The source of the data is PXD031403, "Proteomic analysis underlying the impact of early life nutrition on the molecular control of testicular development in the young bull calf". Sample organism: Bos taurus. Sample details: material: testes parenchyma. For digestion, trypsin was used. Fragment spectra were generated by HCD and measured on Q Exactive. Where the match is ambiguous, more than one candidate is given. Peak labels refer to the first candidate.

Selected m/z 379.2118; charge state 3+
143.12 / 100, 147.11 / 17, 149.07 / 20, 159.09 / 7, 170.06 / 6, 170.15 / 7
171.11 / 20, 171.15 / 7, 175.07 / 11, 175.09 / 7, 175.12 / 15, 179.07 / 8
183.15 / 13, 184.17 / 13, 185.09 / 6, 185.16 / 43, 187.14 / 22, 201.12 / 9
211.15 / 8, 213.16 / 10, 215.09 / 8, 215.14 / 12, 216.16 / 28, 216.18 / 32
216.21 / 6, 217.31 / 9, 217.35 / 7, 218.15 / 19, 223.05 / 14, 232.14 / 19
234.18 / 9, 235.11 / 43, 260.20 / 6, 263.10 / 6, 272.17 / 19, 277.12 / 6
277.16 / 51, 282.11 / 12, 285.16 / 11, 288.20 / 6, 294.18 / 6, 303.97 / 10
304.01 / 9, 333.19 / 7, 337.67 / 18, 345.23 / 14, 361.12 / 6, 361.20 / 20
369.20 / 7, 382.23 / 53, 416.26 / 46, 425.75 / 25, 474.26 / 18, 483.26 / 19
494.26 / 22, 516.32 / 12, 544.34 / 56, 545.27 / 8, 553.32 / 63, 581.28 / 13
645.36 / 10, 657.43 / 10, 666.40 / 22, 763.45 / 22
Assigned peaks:
  175.12 y1 +R
  345.23 y3 +VA
  416.26 y4 +A
  553.32 y5 +H
  277.16 y5²⁺
  666.40 y6 +L
  763.45 y7 +P
  382.23 y7²⁺
  425.75 y8²⁺ +S
  483.26 y9²⁺ +D
  171.11 b2 +GL
  474.26 y9-H2O²⁺
  143.12 a2
  183.15 internal-PL-CO
  185.09 internal-SP
  211.15 internal-PL
Best candidate: GLDSPLHAVAR
Certainty: secure
Mods: none
Precursor mass error: -0.9 ppm
Share of listed intensity explained: 42%
Bond coverage: 8 of 10
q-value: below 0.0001
From protein: Ankyrin repeat and SOCS box containing 9 (ASB9, G3MZM5)
Protein positions: 209-219
Species: Bos taurus
Measured neutral mass: 1134.614 Da
Order not fixed by the main ion series: G1-L2, V9-A10